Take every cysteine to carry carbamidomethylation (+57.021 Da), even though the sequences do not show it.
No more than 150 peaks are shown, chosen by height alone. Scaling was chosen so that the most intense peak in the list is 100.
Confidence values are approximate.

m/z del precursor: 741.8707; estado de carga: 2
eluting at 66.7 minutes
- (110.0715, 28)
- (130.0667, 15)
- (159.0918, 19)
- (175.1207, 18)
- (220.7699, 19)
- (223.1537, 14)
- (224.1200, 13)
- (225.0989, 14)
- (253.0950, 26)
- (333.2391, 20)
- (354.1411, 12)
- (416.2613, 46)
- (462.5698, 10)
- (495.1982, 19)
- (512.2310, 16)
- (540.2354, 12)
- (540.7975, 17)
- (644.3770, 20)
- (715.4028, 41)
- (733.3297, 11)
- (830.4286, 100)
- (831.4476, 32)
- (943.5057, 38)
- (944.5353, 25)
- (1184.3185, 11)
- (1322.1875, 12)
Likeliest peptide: WTDHIDALDQLR
Reliability: 0.99
Close rivals: none found
Modifications: none; Chemical formula: C65H99N19O21; Calculated monoisotopic mass: 1481.7263 Da; Error: +0.4 ppm; Bonds covered: 7 of 11; Source protein: Protein translocase subunit SecA (secA, Q04J70); Residues: 723-734; Taxon: Streptococcus pneumoniae; Observed mass: 1481.727 Da
Fragment matches: 830.4286: y7+, 416.2613: y3+, 715.4028: y6+, 943.5057: y8+, 110.0715: immonium H, 253.0950: internal DH, 644.3770: y5+, 159.0918: immonium W, 175.1207: y1+, 540.7975: y9++, 225.0989: internal DH-CO, 354.1411: internal TDH

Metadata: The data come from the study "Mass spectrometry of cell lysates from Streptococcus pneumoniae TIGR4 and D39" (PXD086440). The study's record names Streptococcus pneumoniae TIGR4 and Streptococcus pneumoniae D39. Digestion: trypsin. Recorded on Q Exactive HF.